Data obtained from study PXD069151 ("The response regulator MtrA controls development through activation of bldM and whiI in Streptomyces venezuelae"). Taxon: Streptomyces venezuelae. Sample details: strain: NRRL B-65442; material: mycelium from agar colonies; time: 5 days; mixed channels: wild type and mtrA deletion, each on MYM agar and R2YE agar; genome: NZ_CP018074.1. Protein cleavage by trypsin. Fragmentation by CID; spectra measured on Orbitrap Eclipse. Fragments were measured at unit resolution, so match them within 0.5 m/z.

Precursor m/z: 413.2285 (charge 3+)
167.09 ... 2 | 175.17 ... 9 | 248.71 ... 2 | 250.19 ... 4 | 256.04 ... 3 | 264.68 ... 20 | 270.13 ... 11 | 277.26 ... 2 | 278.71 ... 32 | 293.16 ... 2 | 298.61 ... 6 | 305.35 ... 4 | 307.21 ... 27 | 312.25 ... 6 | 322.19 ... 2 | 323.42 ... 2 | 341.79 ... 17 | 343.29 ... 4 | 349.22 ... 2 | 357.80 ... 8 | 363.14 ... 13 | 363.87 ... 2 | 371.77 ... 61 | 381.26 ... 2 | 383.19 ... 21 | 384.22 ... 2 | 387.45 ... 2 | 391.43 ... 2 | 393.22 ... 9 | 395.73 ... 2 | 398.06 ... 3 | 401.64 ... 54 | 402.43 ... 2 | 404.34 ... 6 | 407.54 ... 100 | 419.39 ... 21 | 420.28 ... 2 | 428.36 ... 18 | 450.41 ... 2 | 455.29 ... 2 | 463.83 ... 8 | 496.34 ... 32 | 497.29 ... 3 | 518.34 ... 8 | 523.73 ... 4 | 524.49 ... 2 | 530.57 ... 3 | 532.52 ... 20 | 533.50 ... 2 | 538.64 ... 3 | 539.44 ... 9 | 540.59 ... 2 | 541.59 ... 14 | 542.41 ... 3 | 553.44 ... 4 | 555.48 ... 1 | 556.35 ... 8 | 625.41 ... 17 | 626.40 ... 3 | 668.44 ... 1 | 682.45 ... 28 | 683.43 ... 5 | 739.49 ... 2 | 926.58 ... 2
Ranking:
- (tmtpro)-NHGELAHR 99%
Modified residues: a TMTpro tag on the N-terminus; Mass error: -0.9 ppm; Matched intensity: 66%; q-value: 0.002; Measured neutral mass: 1236.664 Da; Cleavage: one end was not made by the enzyme; Stretches of unproven order: N1-H2
Labelled peaks:
* 175.17 = y1+
* 278.71 = b2++
* 307.21 = b3++
* 312.25 = y2+
* 341.79 = y6++
* 371.77 = b4++
* 383.19 = y3+
* 384.22 = y3+ isotope
* 407.54 = precursor-H2O+++
* 419.39 = b1+ or b5-H2O++
* 428.36 = b5++
* 463.83 = b6++
* 496.34 = y4+
* 497.29 = y4+ isotope
* 532.52 = b7++
* 556.35 = b2+
* 625.41 = y5+
* 626.40 = y5+ isotope
* 682.45 = y6+
* 683.43 = y6+ isotope
* 926.58 = b6+